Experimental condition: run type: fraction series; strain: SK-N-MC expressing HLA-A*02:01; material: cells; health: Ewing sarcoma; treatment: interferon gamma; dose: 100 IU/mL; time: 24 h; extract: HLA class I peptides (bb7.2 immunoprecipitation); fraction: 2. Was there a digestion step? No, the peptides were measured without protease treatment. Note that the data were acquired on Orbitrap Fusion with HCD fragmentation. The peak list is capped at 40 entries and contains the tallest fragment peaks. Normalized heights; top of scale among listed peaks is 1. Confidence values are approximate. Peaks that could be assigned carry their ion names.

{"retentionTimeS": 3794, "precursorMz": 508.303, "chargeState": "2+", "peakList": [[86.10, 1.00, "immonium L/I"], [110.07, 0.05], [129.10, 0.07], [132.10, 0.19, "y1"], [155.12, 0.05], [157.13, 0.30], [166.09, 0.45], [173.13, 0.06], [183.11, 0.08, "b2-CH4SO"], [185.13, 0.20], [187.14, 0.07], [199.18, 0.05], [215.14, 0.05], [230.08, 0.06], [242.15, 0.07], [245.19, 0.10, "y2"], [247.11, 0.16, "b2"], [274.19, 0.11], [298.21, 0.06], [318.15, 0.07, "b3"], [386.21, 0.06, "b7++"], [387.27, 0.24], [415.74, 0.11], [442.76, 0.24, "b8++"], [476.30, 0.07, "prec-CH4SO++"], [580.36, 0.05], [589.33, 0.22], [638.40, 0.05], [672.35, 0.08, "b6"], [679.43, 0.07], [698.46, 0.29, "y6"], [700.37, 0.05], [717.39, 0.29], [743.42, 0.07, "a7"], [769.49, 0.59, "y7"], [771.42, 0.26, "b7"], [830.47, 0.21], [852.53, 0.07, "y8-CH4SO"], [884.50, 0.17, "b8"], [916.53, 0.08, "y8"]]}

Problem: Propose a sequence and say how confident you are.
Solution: VM(+15.99)APRTVLL 0.99
Probable second peptide in the scan: ALLQSDVRL (2+, m/z 507.80): b2 185.13, b3 298.21, y3 387.27, y5 589.33, y6 717.39, y7 830.47